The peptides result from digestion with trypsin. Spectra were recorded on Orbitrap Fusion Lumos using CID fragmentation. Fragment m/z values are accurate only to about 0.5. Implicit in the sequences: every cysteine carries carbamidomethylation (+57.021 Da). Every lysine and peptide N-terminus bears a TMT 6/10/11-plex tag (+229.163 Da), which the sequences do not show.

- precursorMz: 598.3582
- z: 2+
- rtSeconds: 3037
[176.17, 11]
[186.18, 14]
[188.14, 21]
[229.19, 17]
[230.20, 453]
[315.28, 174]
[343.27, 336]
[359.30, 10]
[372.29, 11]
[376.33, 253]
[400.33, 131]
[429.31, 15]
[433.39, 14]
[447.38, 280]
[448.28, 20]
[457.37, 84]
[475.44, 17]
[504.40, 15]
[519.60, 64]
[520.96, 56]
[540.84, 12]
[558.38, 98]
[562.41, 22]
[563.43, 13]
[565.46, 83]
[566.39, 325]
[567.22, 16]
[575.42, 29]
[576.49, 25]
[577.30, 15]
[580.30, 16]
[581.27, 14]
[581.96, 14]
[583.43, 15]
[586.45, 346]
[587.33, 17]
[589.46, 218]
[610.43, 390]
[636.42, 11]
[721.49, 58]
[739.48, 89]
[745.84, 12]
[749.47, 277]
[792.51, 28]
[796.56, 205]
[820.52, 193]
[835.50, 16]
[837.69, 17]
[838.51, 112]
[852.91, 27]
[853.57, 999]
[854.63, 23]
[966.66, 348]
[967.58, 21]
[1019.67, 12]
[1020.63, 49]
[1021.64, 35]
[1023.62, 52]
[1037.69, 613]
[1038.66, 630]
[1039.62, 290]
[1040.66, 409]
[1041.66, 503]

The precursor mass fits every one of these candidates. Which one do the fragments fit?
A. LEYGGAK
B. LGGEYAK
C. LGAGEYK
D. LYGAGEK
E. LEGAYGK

Option B.

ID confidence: 99%
Annotated peaks:
- 315.28: a1
- 343.27: b1
- 376.33: y1
- 400.33: b2
- 447.38: y2
- 448.28: y2 M+1
- 457.37: b3
- 558.38: a4
- 586.45: b4
- 587.33: b4 M+1
- 589.46: prec-H2O²⁺
- 610.43: y3
- 739.48: y4
- 749.47: b5
- 792.51: a6
- 796.56: y5
- 820.52: b6
- 853.57: y6
- 854.63: y6 M+1